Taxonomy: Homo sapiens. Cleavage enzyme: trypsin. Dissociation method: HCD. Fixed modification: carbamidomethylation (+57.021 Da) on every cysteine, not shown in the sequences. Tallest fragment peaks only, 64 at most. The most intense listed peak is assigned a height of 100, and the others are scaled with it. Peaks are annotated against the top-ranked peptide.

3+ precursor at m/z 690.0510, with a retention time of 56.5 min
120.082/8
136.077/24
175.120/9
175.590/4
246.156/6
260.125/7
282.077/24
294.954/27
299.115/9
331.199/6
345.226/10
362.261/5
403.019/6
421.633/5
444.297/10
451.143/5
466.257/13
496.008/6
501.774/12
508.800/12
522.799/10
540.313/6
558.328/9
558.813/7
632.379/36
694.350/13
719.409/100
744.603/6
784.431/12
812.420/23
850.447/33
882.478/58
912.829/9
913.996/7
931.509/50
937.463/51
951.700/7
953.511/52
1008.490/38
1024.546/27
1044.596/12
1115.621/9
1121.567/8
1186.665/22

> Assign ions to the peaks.
120.082 imm(F), 136.077 imm(Y), 175.120 y(1), 345.226 y(3), 444.297 y(4), 466.257 b(8)++, 522.799 b(9)++, 632.379 y(6), 719.409 y(7), 784.431 b(7), 882.478 y(8), 913.996 y(17)++, 931.509 b(8), 953.511 y(9), 1024.546 y(10), 1044.596 b(9), 1115.621 b(10), 1186.665 b(11)

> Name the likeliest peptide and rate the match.
LQEVRSAFLAAYSSTVGLR
Confidence: 99%
Not ruled out: nothing close